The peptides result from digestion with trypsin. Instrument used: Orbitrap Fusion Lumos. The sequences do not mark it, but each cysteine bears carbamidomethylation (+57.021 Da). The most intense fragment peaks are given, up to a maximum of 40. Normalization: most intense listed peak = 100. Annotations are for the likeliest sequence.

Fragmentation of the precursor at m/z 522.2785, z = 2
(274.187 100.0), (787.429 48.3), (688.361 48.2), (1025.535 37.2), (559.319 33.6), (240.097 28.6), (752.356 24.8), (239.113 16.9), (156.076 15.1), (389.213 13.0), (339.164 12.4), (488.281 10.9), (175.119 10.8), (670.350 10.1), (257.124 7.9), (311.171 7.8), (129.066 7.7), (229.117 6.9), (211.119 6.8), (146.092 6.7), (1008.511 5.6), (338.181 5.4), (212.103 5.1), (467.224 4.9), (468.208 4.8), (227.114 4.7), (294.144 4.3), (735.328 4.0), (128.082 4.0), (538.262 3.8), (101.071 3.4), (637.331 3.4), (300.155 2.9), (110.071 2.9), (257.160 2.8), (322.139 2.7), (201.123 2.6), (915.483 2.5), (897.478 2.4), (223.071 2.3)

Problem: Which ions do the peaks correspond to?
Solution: 175.119 is y1 +R, 274.187 is y2 +V, 389.213 is y3 +D, 488.281 is y4 +V, 559.319 is y5 +A, 688.361 is y6 +E, 787.429 is y7 +V, 915.483 is y8 +Q, 257.124 is b2 +QQ, 257.160 is y2-NH3, 670.350 is y6-H2O, 897.478 is y8-H2O, 239.113 is b2-H2O, 240.097 is b2-NH3, 338.181 is b3-H2O, 339.164 is b3-NH3, 467.224 is b4-H2O, 468.208 is b4-NH3, 538.262 is b5-H2O, 637.331 is b6-H2O, 752.356 is b7-H2O, 101.071 is a1, 201.123 is internal-VE-CO, 229.117 is internal-VE, 300.155 is internal-VEA

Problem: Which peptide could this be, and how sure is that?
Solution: QQVEAVDVR
Posterior probability: 99%
Not ruled out: nothing close

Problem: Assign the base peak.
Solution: m/z 274.187: y2, the last 2 residues (VR), charge 1+.

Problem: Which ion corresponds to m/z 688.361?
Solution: Identity of m/z 688.361: y6 - the last 6 residues (EAVDVR), charge 1+.